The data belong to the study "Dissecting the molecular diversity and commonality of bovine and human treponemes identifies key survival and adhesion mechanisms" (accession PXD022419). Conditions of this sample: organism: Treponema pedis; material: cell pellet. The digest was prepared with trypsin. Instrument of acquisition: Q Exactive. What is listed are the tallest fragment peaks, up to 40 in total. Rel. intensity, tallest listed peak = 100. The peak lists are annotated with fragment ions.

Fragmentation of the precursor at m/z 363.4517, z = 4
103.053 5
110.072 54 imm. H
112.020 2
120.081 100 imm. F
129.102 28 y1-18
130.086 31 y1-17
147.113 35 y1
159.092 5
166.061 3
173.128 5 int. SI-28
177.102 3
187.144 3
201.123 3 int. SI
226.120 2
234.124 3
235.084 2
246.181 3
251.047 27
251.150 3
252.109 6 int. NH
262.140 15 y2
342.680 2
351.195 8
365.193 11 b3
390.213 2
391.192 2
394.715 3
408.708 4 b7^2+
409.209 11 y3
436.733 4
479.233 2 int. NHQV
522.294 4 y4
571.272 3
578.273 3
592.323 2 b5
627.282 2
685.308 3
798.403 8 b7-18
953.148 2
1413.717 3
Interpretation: INHQVHSILFDK [99%]
Elemental formula: C66H103N19O18; Precursor error: +3.3 ppm; Protein match: Transcription elongation factor GreA (greA, S5ZYJ4); Neutral mass: 1449.778 Da; Order taken from the database: I1-H3, Q4-V5, H6-S7